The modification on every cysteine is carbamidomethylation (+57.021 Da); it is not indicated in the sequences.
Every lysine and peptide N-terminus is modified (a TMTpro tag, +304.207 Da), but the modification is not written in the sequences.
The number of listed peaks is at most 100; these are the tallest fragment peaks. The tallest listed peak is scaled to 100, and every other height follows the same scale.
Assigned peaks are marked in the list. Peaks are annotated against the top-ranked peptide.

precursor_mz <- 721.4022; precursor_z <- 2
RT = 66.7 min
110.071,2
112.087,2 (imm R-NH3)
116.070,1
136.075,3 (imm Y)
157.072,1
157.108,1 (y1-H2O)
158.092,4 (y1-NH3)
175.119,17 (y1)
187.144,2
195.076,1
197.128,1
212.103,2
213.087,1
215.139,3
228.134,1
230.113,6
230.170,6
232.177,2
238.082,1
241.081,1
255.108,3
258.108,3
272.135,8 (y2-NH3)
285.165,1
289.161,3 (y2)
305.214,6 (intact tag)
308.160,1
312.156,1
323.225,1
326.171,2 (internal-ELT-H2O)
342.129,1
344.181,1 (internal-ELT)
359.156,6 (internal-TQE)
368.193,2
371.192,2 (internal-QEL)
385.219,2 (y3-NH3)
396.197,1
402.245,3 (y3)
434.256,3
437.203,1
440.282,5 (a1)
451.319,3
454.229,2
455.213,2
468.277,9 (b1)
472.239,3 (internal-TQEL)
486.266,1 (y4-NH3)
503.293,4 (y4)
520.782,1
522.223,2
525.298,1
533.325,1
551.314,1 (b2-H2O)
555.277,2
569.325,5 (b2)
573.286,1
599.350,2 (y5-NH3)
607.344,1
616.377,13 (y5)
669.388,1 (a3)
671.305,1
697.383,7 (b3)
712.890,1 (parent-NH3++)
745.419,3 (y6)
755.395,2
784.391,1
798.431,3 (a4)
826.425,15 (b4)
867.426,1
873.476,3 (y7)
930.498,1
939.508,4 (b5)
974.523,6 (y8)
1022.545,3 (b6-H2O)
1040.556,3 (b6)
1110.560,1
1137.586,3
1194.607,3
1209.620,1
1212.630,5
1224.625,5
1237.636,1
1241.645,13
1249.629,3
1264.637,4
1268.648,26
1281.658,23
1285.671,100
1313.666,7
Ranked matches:
1) YTQELTLNR, probability 0.99
Chemical formula: C57[13C]7H105N15[15N]2O20
Calculated monoisotopic mass: 1440.7897 Da
Mass error: +0.1 ppm
Explained intensity: 36%

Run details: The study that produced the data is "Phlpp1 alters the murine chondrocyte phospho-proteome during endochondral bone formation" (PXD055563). Species of origin: Mus musculus. The study asks whether the phosphatases Phlpp1 and Phlpp2 regulate endochondral ossification and how their loss changes chondrocyte signaling. Chondrocytes from wild type, Phlpp1-/-, Phlpp2-/- and Phlpp1/2 double knockout mice were profiled by TMTpro-multiplexed total and phospho-proteomics, alongside transcriptomics. Conditions of this sample: material: chondrocytes; extract: total protein (unenriched); fraction: 01. Cleavage enzyme: trypsin. Acquisition was done on Orbitrap Fusion Lumos.